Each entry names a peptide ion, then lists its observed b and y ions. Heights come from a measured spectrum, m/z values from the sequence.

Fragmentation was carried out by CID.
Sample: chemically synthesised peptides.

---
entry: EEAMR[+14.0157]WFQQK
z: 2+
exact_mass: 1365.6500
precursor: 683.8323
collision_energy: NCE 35
mz_array: [259.092, 275.171, 316.147, 330.130, 368.692, 403.230, 409.187, 453.751, 461.170, 482.721, 519.271, 546.750, 550.298, 554.790, 610.779, 619.311, 631.287, 736.378, 817.366, 906.494, 964.435, 1037.535, 1092.493, 1108.572, 1220.552, 1237.615]
intensity_array: [0.11, 0.15, 0.03, 0.03, 0.08, 0.16, 0.02, 0.16, 0.10, 0.09, 0.19, 0.18, 0.24, 0.92, 0.33, 1.00, 0.31, 0.18, 0.20, 0.16, 0.50, 0.07, 0.90, 0.12, 0.48, 0.02]
label: ["b2", "y2", "b5++", "b3", "y5++", "y3", "b6++", "y6++", "b4", "b7++", "y7++", "b8++", "y4", "y8++", "b9++", "y9++", "b5", "y5", "b6", "y6", "b7", "y7", "b8", "y8", "b9", "y9"]

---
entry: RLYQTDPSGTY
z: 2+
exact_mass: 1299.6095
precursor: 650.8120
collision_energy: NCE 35
mz_array: [270.192, 283.129, 340.150, 433.256, 509.751, 524.235, 560.275, 561.314, 639.262, 662.362, 740.310, 777.389, 868.368, 874.442, 961.474, 1018.495, 1031.432, 1119.543]
intensity_array: [0.02, 0.06, 0.04, 0.07, 0.01, 0.58, 1.00, 0.12, 0.08, 0.12, 0.08, 0.65, 0.05, 0.03, 0.12, 0.13, 0.04, 0.16]
label: ["b2", "y2", "y3", "b3", "b9++", "y5", "b10++", "b4", "y6", "b5", "y7", "b6", "y8", "b7", "b8", "b9", "y9", "b10"]

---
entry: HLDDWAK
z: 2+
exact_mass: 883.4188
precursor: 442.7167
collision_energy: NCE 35
mz_array: [147.113, 218.150, 251.150, 366.177, 369.664, 404.229, 481.204, 519.256, 634.283, 667.283, 738.321, 747.367]
intensity_array: [0.15, 0.07, 0.59, 0.14, 0.02, 1.00, 0.96, 0.22, 0.90, 0.15, 0.51, 0.61]
label: ["y1", "y2", "b2", "b3", "b6++", "y3", "b4", "y4", "y5", "b5", "b6", "y6"]

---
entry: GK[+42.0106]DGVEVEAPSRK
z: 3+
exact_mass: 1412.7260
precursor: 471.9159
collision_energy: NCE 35
mz_array: [228.134, 244.153, 279.672, 343.161, 344.193, 393.727, 428.706, 458.248, 487.299, 507.783, 536.293, 558.336, 593.807, 628.294, 687.378, 727.362, 856.405]
intensity_array: [0.08, 0.01, 0.03, 0.04, 0.01, 0.03, 0.01, 0.03, 0.06, 0.01, 0.13, 0.03, 1.00, 0.02, 0.02, 0.01, 0.01]
label: ["b2", "y4++", "y5++", "b3", "y6++", "y7++", "b8++", "y8++", "y4", "y9++", "y10++", "y5", "y11++", "b6", "y6", "b7", "b8"]

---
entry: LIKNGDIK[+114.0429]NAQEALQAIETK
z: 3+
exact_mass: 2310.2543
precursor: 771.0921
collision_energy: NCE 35
mz_array: [227.175, 245.647, 248.160, 345.195, 355.270, 377.203, 377.727, 401.737, 437.256, 469.313, 490.287, 498.795, 501.777, 526.335, 555.817, 561.324, 565.806, 591.336, 601.325, 641.362, 655.365, 658.346, 689.383, 719.886, 754.446, 755.405, 779.415, 802.467, 811.947, 835.957, 873.504, 875.976, 893.471, 911.495, 921.981, 968.037, 979.003, 996.584, 1002.547, 1032.558, 1043.050, 1083.082, 1099.592, 1110.627, 1130.605, 1181.664, 1201.642, 1315.685, 1509.802, 1622.886]
intensity_array: [0.05, 0.03, 0.19, 0.05, 0.08, 0.38, 0.07, 0.01, 0.04, 0.22, 0.37, 0.15, 0.05, 0.11, 0.14, 0.60, 0.12, 0.36, 0.10, 0.44, 0.27, 0.12, 0.93, 0.74, 0.74, 0.86, 0.12, 0.90, 0.47, 0.27, 0.99, 0.40, 0.05, 0.47, 0.37, 0.73, 0.97, 0.27, 1.00, 0.49, 0.88, 0.10, 0.07, 0.12, 0.45, 0.15, 0.22, 0.15, 0.01, 0.01]
label: ["b2", "y4++", "y2", "y6++", "b3", "y3", "b7++", "y7++", "y8++", "b4", "y4", "b8++", "y9++", "b5", "b9++", "y5", "y10++", "b10++", "y11++", "b6", "b11++", "y12++", "y6", "b12++", "b7", "b13++", "y13++", "y7", "b14++", "y14++", "y8", "b15++", "y15++", "b16++", "y16++", "b17++", "y17++", "b8", "y9", "b18++", "y18++", "b19++", "y19++", "b9", "y10", "b10", "y11", "y12", "b13", "b14"]

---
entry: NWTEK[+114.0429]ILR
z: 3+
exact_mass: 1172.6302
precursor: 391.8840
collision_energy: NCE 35
mz_array: [175.119, 288.203, 301.130, 322.216, 401.287, 402.177, 437.261, 443.725, 500.267, 530.301, 531.220, 643.425]
intensity_array: [0.10, 0.39, 0.28, 0.16, 0.31, 0.09, 1.00, 0.06, 0.04, 0.27, 0.21, 0.04]
label: ["y1", "y2", "b2", "y4++", "y3", "b3", "y6++", "b6++", "b7++", "y7++", "b4", "y4"]

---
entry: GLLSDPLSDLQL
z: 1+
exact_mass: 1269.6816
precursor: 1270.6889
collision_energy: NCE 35
mz_array: [486.256, 575.304, 583.309, 696.393, 783.425, 785.440, 898.452, 900.467, 987.499, 1011.536, 1100.583, 1139.594]
intensity_array: [0.02, 0.01, 0.03, 0.24, 0.14, 0.61, 0.25, 0.09, 0.04, 0.76, 0.07, 1.00]
label: ["b5", "y5", "b6", "b7", "b8", "y7", "b9", "y8", "y9", "b10", "y10", "b11"]

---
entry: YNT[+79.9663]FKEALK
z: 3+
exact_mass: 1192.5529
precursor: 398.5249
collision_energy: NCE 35
mz_array: [130.602, 147.113, 260.197, 278.114, 294.689, 331.234, 367.649, 368.224, 432.170, 459.128, 460.277, 467.689, 515.752, 524.231, 588.372, 606.196, 735.440, 934.371]
intensity_array: [0.07, 0.17, 0.07, 0.16, 0.12, 0.13, 0.08, 0.45, 0.02, 0.35, 0.27, 0.34, 1.00, 0.04, 0.07, 0.01, 0.03, 0.02]
label: ["y2++", "y1", "y2", "b2", "y5++", "y3", "b5++", "y6++", "b6++", "b3", "y4", "b7++", "y8++", "b8++", "y5", "b4", "y6", "b7"]

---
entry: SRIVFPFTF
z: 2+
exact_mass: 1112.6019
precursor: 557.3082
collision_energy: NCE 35
mz_array: [166.086, 267.134, 357.224, 414.202, 424.245, 456.293, 474.769, 511.255, 513.792, 603.361, 658.324, 700.414, 757.392, 847.482, 870.476, 948.530]
intensity_array: [0.04, 0.16, 0.01, 0.01, 0.02, 0.27, 1.00, 0.64, 0.01, 0.75, 0.22, 0.01, 0.01, 0.29, 0.01, 0.24]
label: ["y1", "y2", "b3", "y3", "b7++", "b4", "b8++", "y4", "y8++", "b5", "y5", "b6", "y6", "b7", "y7", "b8"]